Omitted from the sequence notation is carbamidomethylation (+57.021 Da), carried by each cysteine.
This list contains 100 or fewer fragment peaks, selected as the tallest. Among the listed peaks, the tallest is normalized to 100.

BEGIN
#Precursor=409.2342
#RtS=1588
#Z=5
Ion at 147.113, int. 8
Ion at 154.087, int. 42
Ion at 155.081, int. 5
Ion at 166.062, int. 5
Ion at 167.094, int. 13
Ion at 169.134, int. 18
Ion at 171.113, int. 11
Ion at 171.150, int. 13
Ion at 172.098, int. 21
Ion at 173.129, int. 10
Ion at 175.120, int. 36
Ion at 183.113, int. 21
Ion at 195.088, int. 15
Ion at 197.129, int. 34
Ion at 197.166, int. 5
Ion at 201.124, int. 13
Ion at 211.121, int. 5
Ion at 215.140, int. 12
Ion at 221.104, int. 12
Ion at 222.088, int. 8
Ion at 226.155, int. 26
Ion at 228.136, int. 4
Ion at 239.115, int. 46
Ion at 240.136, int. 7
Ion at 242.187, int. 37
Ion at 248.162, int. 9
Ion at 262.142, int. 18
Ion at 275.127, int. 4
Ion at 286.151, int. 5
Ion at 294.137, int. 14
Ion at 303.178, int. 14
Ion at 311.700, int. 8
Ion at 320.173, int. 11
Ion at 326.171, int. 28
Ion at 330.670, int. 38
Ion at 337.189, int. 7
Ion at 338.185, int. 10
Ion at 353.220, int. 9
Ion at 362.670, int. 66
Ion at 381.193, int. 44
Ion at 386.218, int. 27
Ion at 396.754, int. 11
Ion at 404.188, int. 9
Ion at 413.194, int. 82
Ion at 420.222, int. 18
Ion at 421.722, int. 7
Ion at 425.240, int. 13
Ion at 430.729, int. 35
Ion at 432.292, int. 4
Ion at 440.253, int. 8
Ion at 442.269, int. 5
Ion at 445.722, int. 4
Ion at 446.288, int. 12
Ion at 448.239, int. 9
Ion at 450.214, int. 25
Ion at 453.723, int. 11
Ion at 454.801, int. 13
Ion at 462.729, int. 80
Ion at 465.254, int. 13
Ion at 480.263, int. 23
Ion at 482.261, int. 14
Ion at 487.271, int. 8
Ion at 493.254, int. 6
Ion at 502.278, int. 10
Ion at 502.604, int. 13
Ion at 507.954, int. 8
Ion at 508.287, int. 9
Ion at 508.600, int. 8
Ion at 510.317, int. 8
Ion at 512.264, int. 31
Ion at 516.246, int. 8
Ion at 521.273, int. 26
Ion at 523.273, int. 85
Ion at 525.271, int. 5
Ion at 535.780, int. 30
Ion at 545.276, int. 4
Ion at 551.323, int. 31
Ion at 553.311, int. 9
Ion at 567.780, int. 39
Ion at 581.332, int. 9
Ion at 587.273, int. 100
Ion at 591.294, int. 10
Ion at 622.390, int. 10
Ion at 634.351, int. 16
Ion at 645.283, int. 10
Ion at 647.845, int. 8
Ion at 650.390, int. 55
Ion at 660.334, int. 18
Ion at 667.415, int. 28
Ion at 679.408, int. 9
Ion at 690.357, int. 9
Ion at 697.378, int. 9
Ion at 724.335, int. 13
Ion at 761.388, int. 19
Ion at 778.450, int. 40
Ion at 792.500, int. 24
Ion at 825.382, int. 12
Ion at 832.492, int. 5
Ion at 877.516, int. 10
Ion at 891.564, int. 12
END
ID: IKPKPVEVQVVTHHM[+15.9949]QR [99%]
Chemical formula: C90H152N28O24S
Theoretical neutral mass: 2041.1255 Da
Precursor error: +4.5 ppm
Bond coverage: 11 of 16
Order taken from the database: I1-K2, P3-E7
Marked peaks: 175.120 -> y1, 303.178 -> y2, 450.214 -> y3, 587.273 -> y4, 294.137 -> y4^2+, 724.335 -> y5, 362.670 -> y5^2+, 825.382 -> y6, 413.194 -> y6^2+, 462.729 -> y7^2+, 512.264 -> y8^2+, 242.187 -> b2, 792.500 -> b7, 396.754 -> b7^2+, 891.564 -> b8, 446.288 -> b8^2+, 510.317 -> b9^2+, 286.151 -> y2-NH3, 386.218 -> y3-CH4SO, 523.273 -> y4-CH4SO, 262.142 -> y4-CH4SO^2+, 660.334 -> y5-CH4SO, 330.670 -> y5-CH4SO^2+, 381.193 -> y6-CH4SO^2+, 404.188 -> y6-H2O^2+, 430.729 -> y7-CH4SO^2+, 453.723 -> y7-H2O^2+, 480.263 -> y8-CH4SO^2+, 567.780 -> y9-NH3^2+, 320.173 -> internal-VTH-H2O, 326.171 -> internal-PVE, 338.185 -> internal-VTH, 425.240 -> internal-PVEV, 551.323 -> internal-PKPVE, 650.390 -> internal-PKPVEV

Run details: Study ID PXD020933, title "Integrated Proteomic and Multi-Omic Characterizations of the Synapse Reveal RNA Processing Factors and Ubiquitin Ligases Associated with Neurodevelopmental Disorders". The study covers Homo sapiens and Mus musculus. The sample: material: cortex; genotype: wild type; treatment: immunoprecipitation with anti-CUL3; time: adult; extract: immunoprecipitate. Enzyme: trypsin. Tandem mass spectra were obtained on Q Exactive by means of HCD fragmentation.